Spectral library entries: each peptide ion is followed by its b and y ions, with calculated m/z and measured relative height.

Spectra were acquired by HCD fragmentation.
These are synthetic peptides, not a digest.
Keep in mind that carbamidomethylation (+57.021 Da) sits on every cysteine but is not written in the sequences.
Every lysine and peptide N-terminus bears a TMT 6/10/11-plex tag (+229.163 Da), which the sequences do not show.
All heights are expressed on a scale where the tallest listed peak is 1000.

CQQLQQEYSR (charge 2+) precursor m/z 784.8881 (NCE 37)
- 175.119|700 <y1>
- 262.151|190 <y2>
- 390.201|510 <b1>
- 425.214|540 <y3>
- 518.259|420 <b2>
- 554.257|160 <y4>
- 646.318|1000 <b3>
- 682.315|190 <y5>
- 759.402|760 <b4>
- 810.374|280 <y6>
- 887.461|720 <b5>
- 923.458|340 <y7>
- 1015.519|280 <b6>
- 1051.517|300 <y8>
- 1144.562|410 <b7>
- 1179.575|460 <y9>
- 1307.625|130 <b8>

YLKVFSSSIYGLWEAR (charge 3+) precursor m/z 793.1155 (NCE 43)
- 175.119|750 <y1>
- 246.156|1000 <y2>
- 375.199|50 <y3>
- 393.234|550 <b1>
- 432.291|540 <b3 2+>
- 481.826|290 <b4 2+>
- 506.318|310 <b2>
- 555.360|250 <b5 2+>
- 561.278|100 <y4>
- 598.876|200 <b6 2+>
- 642.392|310 <b7 2+>
- 674.362|60 <y5>
- 685.908|660 <b8 2+>
- 731.383|270 <y6>
- 742.450|270 <b9 2+>
- 823.982|160 <b10 2+>
- 852.492|350 <b11 2+>
- 863.576|90 <b3>
- 894.447|290 <y7>
- 909.034|70 <b12 2+>
- 1007.531|110 <y8>
- 1094.563|130 <y9>
- 1268.627|120 <y11>
- 1415.695|110 <y12>

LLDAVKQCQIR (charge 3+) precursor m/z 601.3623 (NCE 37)
- 175.119|590 <y1>
- 288.203|60 <y2>
- 343.254|350 <b1>
- 416.262|40 <y3>
- 456.338|120 <b2>
- 531.308|80 <y6 2+>
- 549.868|410 <b6 2+>
- 571.365|710 <b3>
- 576.292|60 <y4>
- 580.842|50 <y7 2+>
- 613.897|240 <b7 2+>
- 616.361|1000 <y8 2+>
- 642.402|200 <b4>
- 673.874|120 <y9 2+>
- 693.913|130 <b8 2+>
- 704.351|60 <y5>
- 730.416|230 <y10 2+>
- 741.471|60 <b5>
- 757.942|190 <b9 2+>
- 814.484|170 <b10 2+>
- 1061.609|30 <y6>
- 1231.714|10 <y8>

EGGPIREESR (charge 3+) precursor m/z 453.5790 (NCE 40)
- 175.119|670 <y1>
- 262.151|400 <y2>
- 359.213|60 <b1>
- 391.194|120 <y3>
- 416.234|130 <b2>
- 420.250|60 <b6 2+>
- 472.251|70 <y8 2+>
- 473.256|1000 <b3>
- 484.772|40 <b7 2+>
- 500.762|170 <y9 2+>
- 520.236|210 <y4>
- 549.293|130 <b8 2+>
- 570.308|40 <b4>
- 592.809|50 <b9 2+>
- 683.393|60 <b5>

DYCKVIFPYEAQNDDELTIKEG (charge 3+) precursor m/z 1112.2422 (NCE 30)
- 345.197|77 <b1>
- 513.278|77 <b4 2+>
- 562.340|231 <y3>
- 562.812|269 <b5 2+>
- 619.354|692 <b6 2+>
- 675.424|115 <y4>
- 692.889|1000 <b7 2+>
- 741.415|77 <b8 2+>
- 776.472|192 <y5>
- 822.947|192 <b9 2+>
- 887.468|346 <b10 2+>
- 889.556|115 <y6>
- 922.987|231 <b11 2+>
- 975.978|115 <y15 2+>
- 987.016|192 <b12 2+>
- 1018.598|77 <y7>
- 1025.549|38 <b4>
- 1044.037|38 <b13 2+>
- 1049.513|38 <y16 2+>
- 1101.551|154 <b14 2+>
- 1124.617|77 <b5>
- 1133.625|115 <y8>
- 1159.064|115 <b15 2+>
- 1223.585|115 <b16 2+>
- 1237.702|154 <b6>
- 1248.652|77 <y9>
- 1280.128|77 <b17 2+>
- 1362.695|154 <y10>
- 1384.770|192 <b7>
- 1490.754|77 <y11>
- 1561.791|77 <y12>

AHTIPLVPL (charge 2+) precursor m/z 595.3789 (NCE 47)
- 229.155|1000 <y2>
- 301.207|320 <b1>
- 326.703|40 <b4 2+>
- 328.223|10 <y3>
- 438.266|510 <b2>
- 539.314|660 <b3>
- 652.398|320 <b4>
- 749.451|50 <b5>
- 862.535|20 <b6>

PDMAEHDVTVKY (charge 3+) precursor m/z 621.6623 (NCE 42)
- 182.081|20 <y1>
- 442.250|650 <b2>
- 455.718|220 <b6 2+>
- 513.232|460 <b7 2+>
- 539.339|420 <y2>
- 562.766|20 <b8 2+>
- 573.290|530 <b3>
- 638.407|190 <y3>
- 644.328|650 <b4>
- 739.455|280 <y4>
- 773.370|1000 <b5>
- 838.524|110 <y5>
- 910.429|10 <b6>
- 953.551|70 <y6>
- 1025.456|40 <b7>

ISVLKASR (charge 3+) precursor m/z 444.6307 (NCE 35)
- 175.119|720 <y1>
- 262.151|40 <y2>
- 333.188|80 <y3>
- 343.254|1000 <b1>
- 345.727|30 <y4 2+>
- 402.269|60 <y5 2+>
- 430.286|280 <b2>
- 451.803|90 <y6 2+>
- 495.319|660 <y7 2+>
- 500.352|950 <b5 2+>
- 529.355|340 <b3>
- 535.871|520 <b6 2+>
- 579.387|780 <b7 2+>
- 690.446|30 <y4>
- 803.530|50 <y5>
- 989.630|50 <y7>

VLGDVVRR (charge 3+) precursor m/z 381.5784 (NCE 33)
- 175.119|250 <y1>
- 215.648|20 <y3 2+>
- 265.182|1000 <y4 2+>
- 322.696|30 <y5 2+>
- 329.239|190 <b1>
- 331.220|30 <y2>
- 351.206|20 <y6 2+>
- 407.748|110 <y7 2+>
- 430.288|40 <y3>
- 442.323|70 <b2>
- 484.808|50 <b7 2+>
- 499.344|100 <b3>
- 529.357|20 <y4>
- 614.371|500 <b4>
- 701.405|20 <y6>
- 713.440|40 <b5>
- 814.489|20 <y7>

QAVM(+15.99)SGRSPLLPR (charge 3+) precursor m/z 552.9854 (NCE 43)
- 175.119|620 <y1>
- 272.172|540 <y2>
- 341.716|10 <y6 2+>
- 358.229|730 <b1>
- 385.256|220 <y3>
- 419.767|40 <y7 2+>
- 429.266|1000 <b2>
- 448.277|390 <y8 2+>
- 488.266|40 <b7 2+>
- 491.793|180 <y9 2+>
- 498.340|190 <y4>
- 528.334|620 <b3>
- 565.311|20 <y10 2+>
- 595.393|760 <y5>
- 636.850|90 <b10 2+>
- 675.370|40 <b4>
- 682.425|460 <y6>
- 693.392|30 <b11 2+>

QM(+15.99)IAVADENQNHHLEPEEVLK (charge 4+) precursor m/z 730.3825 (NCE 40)
- 358.229|470 <b1>
- 376.276|1000 <y1>
- 489.360|1000 <y2>
- 505.264|600 <b2>
- 588.428|350 <y3>
- 618.348|410 <b3>
- 689.385|490 <b4>
- 717.471|270 <y4>
- 730.409|140 <y10 2+>
- 788.454|200 <b5>
- 798.885|30 <b12 2+>
- 846.513|100 <y5>
- 859.491|60 <b6>
- 867.415|60 <b13 2+>
- 943.566|290 <y6>
- 974.518|80 <b7>
- 1072.609|60 <y7>
- 1103.560|40 <b8>
- 1185.693|60 <y8>
- 1459.705|60 <b11>

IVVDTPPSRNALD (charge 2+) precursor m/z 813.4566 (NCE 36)
- 247.129|20 <y2>
- 343.254|1000 <b1>
- 442.323|550 <b2>
- 541.391|110 <b3>
- 588.310|20 <y5>
- 597.856|30 <b9 2+>
- 654.877|30 <b10 2+>
- 656.418|540 <b4>
- 690.396|70 <b11 2+>
- 746.938|80 <b12 2+>
- 757.466|170 <b5>
- 772.395|40 <y7>
- 869.448|140 <y8>
- 970.495|360 <y9>
- 1085.522|60 <y10>
- 1184.591|70 <y11>
- 1283.659|110 <y12>

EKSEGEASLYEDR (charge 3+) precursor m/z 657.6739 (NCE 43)
- 175.119|1000 <y1>
- 290.146|420 <y2>
- 358.739|40 <b2 2+>
- 359.213|130 <b1>
- 402.255|50 <b3 2+>
- 419.188|40 <y3>
- 466.776|100 <b4 2+>
- 495.287|70 <b5 2+>
- 559.808|310 <b6 2+>
- 582.252|60 <y4>
- 595.327|210 <b7 2+>
- 638.843|240 <b8 2+>
- 695.385|40 <b9 2+>
- 782.368|40 <y6>
- 806.904|20 <y12 2+>
- 853.405|60 <y7>
- 898.951|30 <b12 2+>
- 1039.469|60 <y9>
- 1118.609|20 <b6>
- 1168.512|10 <y10>
- 1255.544|20 <y11>

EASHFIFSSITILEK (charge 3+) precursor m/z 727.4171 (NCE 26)
- 327.674|500 <b4 2+>
- 376.276|340 <y1>
- 401.208|1000 <b5 2+>
- 430.250|10 <b2>
- 457.750|730 <b6 2+>
- 505.318|470 <y2>
- 517.282|180 <b3>
- 531.284|460 <b7 2+>
- 574.801|190 <b8 2+>
- 618.317|60 <b9 2+>
- 618.402|550 <y3>
- 654.341|250 <b4>
- 674.859|20 <b10 2+>
- 725.382|90 <b11 2+>
- 731.486|270 <y4>